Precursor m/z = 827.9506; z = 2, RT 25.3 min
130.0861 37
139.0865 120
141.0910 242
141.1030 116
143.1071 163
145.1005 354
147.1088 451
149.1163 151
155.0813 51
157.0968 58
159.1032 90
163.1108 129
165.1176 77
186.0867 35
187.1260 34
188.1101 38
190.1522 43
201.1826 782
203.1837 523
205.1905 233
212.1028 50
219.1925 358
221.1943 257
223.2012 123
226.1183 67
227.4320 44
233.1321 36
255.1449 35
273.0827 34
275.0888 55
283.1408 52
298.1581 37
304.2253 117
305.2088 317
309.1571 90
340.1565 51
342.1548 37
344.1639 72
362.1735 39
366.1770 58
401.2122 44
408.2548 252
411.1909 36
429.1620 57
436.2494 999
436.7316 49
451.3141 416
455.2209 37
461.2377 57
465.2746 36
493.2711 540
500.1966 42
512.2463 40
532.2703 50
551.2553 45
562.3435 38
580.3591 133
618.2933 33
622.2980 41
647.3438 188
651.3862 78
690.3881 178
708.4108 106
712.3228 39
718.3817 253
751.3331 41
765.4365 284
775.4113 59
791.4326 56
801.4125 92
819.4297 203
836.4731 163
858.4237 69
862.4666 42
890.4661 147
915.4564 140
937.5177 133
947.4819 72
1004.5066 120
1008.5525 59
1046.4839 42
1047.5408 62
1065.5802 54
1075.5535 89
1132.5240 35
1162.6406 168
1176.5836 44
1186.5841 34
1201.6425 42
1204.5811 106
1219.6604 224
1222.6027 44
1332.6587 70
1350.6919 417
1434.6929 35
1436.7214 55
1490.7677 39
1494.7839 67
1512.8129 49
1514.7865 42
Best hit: [+304.2054]-MGPGATAGGAEK[+304.2054] [confident]
Mods: an iTRAQ 8-plex tag on the N-terminus and an iTRAQ 8-plex tag on K12; Elemental formula: C56[13C]14H119N19[15N]2O22S; Error: -6.2 ppm; Bond coverage: 11 of 11; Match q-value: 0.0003; Source protein: small monomeric GTPase (RAB1A, A0A452EJN1)
What each peak is:
- internal-AGG, 186.0867
- internal-GPG, 212.1028
- internal-PGA, 226.1183
- intact tag, 305.2088
- a1, 408.2548
- b1, 436.2494
- y1, 451.3141
- internal-PGATAG, 455.2209
- a2, 465.2746
- b2, 493.2711
- y2-H2O, 562.3435
- y2, 580.3591
- b4, 647.3438
- y3, 651.3862
- a5, 690.3881
- y4, 708.4108
- b5, 718.3817
- y5, 765.4365
- a6, 791.4326
- b6-H2O, 801.4125
- b6, 819.4297
- y6, 836.4731
- a7, 862.4666
- b7, 890.4661
- y7, 937.5177
- b8, 947.4819
- b9, 1004.5066
- y8, 1008.5525
- y9, 1065.5802
- b10, 1075.5535
- y10, 1162.6406
- a11, 1176.5836
- b11-H2O, 1186.5841
- y11-H2O, 1201.6425
- b11, 1204.5811
- y11, 1219.6604

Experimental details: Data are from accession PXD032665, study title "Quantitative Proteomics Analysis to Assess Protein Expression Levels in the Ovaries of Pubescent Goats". Organism: Capra hircus. Proteins were subjected to digestion with trypsin. Instrument used: Q Exactive HF.